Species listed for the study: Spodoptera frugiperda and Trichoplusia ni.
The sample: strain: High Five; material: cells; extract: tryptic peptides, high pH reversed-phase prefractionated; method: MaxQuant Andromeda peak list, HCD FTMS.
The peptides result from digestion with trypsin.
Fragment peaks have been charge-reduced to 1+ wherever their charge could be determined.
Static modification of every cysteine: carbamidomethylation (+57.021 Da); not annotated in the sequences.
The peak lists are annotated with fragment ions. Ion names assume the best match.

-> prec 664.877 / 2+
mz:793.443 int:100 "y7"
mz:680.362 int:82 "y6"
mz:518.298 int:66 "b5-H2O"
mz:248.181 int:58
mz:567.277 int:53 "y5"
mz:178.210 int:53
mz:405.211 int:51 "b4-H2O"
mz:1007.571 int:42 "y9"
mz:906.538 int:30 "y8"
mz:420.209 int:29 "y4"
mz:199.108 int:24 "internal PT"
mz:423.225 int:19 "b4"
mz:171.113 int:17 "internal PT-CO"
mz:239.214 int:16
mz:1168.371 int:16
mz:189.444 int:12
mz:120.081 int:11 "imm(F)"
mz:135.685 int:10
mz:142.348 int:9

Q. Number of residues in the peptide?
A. 12 amino acid residues.

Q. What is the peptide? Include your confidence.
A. [Gln->pyro-Glu]-QLPTLLLFTDGK
How sure: 99%